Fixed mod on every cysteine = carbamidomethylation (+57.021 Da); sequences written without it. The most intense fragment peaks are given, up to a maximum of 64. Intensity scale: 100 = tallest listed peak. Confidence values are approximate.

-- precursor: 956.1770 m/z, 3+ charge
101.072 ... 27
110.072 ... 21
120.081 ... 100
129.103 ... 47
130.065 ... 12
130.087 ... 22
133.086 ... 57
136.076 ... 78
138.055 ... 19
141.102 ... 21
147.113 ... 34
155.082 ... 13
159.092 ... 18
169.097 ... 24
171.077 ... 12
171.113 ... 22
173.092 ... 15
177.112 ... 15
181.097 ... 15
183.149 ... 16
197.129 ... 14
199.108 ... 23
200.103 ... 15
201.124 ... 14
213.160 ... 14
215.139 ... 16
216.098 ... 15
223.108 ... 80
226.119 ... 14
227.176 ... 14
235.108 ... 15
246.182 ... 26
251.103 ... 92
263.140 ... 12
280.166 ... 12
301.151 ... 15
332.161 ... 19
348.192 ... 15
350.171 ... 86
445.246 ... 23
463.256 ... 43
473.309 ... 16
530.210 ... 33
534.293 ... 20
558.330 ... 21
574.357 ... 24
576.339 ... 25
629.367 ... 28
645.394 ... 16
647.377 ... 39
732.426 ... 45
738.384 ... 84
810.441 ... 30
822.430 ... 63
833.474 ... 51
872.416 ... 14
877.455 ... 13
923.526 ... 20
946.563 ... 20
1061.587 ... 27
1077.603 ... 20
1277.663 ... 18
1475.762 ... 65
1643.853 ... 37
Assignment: SYVLLAYLTAQPAPTSEDLTSATNIVK
Chance of being right: 99%
PTMs: none | Intensity explained: 83% | From protein: Alpha-2-macroglobulin (A2M, P01023) | Taxon: Homo sapiens
Ion assignments:
- 101.07: Q immonium
- 129.10: y1-H2O
- 130.09: y1-NH3
- 136.08: Y immonium
- 141.10: int(PA-CO)
- 147.11: y1
- 155.08: int(TA-H2O)
- 169.10: int(PA)
- 171.11: int(PT-CO)
- 173.09: int(TA)
- 181.10: int(PT-H2O)
- 197.13: int(LT-H2O)
- 199.11: int(PT)
- 200.10: int(AQ)
- 213.16: int(VL)
- 215.14: int(LT)
- 216.10: int(TN)
- 223.11: a2
- 226.12: int(QP)
- 227.18: int(LL)
- 235.11: int(AY)
- 246.18: y2
- 251.10: b2
- 263.14: int(YV)
- 301.15: int(TAQ)
- 332.16: b3-H2O
- 348.19: int(LAY)
- 350.17: b3
- 445.25: b4-H2O
- 463.26: b4
- 473.31: y4
- 530.21: int(PTSED)
- 558.33: b5-H2O
- 574.36: y5
- 576.34: b5
- 629.37: b6-H2O
- 645.39: y6
- 647.38: b6
- 732.43: y7
- 738.38: y14²⁺
- 810.44: b7
- 822.43: y16²⁺
- 833.47: y8
- 877.46: y17-H2O²⁺
- 923.53: b8
- 946.56: y9
- 1061.59: y10
- 1077.60: b10-H2O
- 1277.66: y12
- 1475.76: y14
- 1643.85: y16

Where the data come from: Material from Homo sapiens was analysed. Conditions of this sample: material: plasma; extract: strong anion exchange eluate, 0.8 M NaCl, chondroitinase ABC; method: Q Exactive, HCD. Fragmentation type: HCD.